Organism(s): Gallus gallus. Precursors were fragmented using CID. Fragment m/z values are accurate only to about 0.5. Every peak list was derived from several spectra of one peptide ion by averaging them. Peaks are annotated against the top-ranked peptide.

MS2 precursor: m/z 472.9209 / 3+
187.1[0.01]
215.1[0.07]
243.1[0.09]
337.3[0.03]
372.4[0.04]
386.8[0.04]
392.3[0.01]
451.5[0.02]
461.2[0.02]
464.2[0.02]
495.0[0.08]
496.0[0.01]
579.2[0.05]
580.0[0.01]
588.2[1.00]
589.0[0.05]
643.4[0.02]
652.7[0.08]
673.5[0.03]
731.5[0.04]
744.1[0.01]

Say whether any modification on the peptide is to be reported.
None to report.

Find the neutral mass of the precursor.
That works out to 1415.741 Da: (m/z − 1.00728) × 3.

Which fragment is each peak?
673.5 y6, 337.3 y6 2+, 386.8 y7 2+, 451.5 y8 2+, 495.0 y9 2+, 588.2 y10 2+, 652.7 y11 2+, 243.1 b2, 643.4 y11-H2O 2+

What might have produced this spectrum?
LEWSEVPSSVRK
Certainty: 0.99
Other candidates: none in contention

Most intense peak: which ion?
The identity of the m/z 588.2 peak is y10 2+: the last 10 residues (WSEVPSSVRK), charge 2+.